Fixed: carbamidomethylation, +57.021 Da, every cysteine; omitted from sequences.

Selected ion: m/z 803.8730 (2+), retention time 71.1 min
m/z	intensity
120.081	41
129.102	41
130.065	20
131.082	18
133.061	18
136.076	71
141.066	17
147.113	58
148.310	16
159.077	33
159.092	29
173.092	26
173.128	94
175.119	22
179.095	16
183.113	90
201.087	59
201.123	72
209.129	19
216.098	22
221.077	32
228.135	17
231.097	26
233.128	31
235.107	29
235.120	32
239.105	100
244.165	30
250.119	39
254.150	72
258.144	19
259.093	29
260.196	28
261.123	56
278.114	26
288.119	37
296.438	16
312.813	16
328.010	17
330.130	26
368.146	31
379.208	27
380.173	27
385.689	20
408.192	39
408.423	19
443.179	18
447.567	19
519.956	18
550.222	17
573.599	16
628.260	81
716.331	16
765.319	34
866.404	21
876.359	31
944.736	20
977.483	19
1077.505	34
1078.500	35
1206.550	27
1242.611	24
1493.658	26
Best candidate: ISAEEALQHPYFSD [high]
Molecular formula: C72H103N17O25
Bond coverage: 8 of 13
Precursor neutral mass: 1605.731 Da
Peptide ends: one end was not made by the enzyme
Order not shown by the fragments: A3-E4, A6-Q8, P10-Y11, S13-D14
What each peak is: 173.128 a2 | 183.113 b2-H2O | 628.260 y5 | 254.150 b3-H2O | 201.123 b2 | 136.076 Y immonium | 120.081 F immonium | 408.192 internal PYF | 288.119 internal SAE | 1078.500 y9 iso1 | 765.319 y6 | 1077.505 y9 | 221.077 y2 | 368.146 y3 | 876.359 y7-NH3 | 244.165 a3 | 379.208 internal LQH | 1206.550 y10 | 1493.658 y13 | 330.130 internal AEE

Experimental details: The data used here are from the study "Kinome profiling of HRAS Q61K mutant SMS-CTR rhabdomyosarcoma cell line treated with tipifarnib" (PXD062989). The sample material stems from Homo sapiens. Experimental condition: strain: SMS-CTR; material: rhabdomyosarcoma cell line; genotype: HRAS Q61K mutant; extract: multiplexed kinase inhibitor bead enrichment. Proteolytic enzyme: trypsin. Instrument and fragmentation method: Q Exactive HF, HCD.